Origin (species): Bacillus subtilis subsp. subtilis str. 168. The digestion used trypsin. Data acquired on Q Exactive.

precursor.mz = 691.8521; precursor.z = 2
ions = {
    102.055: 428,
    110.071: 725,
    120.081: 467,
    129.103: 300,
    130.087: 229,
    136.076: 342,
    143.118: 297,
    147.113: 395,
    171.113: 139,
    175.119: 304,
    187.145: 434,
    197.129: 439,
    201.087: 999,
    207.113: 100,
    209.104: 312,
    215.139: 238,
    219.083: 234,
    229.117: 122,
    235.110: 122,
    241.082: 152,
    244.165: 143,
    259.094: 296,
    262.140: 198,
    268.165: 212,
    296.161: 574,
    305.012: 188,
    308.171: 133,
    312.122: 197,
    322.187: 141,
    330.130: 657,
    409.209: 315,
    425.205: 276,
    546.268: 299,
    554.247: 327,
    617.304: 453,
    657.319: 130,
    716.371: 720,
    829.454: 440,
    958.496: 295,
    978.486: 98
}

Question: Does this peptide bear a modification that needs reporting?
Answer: Yes; cyclisation to pyroglutamate on the N-terminus.

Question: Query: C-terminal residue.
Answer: Lysine, symbol K.

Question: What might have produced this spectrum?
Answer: (-17.03)-QIAEEIVAHFDK
How sure: confident

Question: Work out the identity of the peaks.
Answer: 147.113 is y(1)+, 262.140 is y(2)+, 409.209 is y(3)+, 546.268 is y(4)+, 617.304 is y(5)+, 716.371 is y(6)+, 829.454 is y(7)+, 958.496 is y(8)+, 296.161 is b(3)+, 425.205 is b(4)+, 554.247 is b(5)+, 129.103 is y(1)-H2O+, 130.087 is y(1)-NH3+, 207.113 is b(2)-H2O+, 197.129 is a(2)+, 268.165 is a(3)+, 143.118 is internal VA-CO, 171.113 is internal VA, 201.087 is internal AE, 209.104 is internal AH, 241.082 is internal EE-H2O, 259.094 is internal EE, 308.171 is internal VAH, 312.122 is internal AEE-H2O, 330.130 is internal AEE, 102.055 is E immonium, 110.071 is H immonium, 120.081 is F immonium

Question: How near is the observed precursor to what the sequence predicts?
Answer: The calculated m/z is 691.8512, so the error is +1.3 ppm.

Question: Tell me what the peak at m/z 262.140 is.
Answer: At m/z 262.140: y(2)+, corresponding to the last 2 residues (DK), charge 1+.

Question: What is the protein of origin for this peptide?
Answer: Arginine--tRNA ligase (argS, P46906), residues 64 to 75.